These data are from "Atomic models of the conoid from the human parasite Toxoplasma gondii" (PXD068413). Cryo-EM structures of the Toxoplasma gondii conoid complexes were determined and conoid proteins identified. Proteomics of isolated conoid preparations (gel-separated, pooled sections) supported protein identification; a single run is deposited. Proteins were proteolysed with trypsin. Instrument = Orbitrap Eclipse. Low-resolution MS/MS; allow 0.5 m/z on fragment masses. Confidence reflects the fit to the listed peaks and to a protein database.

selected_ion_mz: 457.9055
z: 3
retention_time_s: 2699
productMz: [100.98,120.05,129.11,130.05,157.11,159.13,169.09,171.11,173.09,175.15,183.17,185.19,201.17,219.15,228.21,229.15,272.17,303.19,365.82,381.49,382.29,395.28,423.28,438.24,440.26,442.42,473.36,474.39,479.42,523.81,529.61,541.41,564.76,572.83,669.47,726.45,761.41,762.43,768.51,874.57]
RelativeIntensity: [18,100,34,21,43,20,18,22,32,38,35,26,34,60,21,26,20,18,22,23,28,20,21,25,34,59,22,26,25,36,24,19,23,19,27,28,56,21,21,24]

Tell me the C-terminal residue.
Arginine (R)

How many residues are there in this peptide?
Its length is 12 residues.

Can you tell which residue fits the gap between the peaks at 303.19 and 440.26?
The distance between the peaks is 137.07, which fits the residue mass of histidine (H), 137.06.

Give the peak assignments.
[(120.05, "immonium F"), (157.11, "y1-H2O"), (175.15, "y1"), (201.17, "a2"), (229.15, "b2"), (303.19, "y2"), (381.49, "y6++"), (423.28, "y3-NH3"), (440.26, "y3"), (473.36, "y8++"), (523.81, "y9++"), (761.41, "y6"), (762.43, "y6 iso1"), (874.57, "y7")]

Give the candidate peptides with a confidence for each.
LDPTALSSFHQR
Chance of being right: 99%

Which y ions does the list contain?
y1, y2, y3, y6, y7, y8 and y9.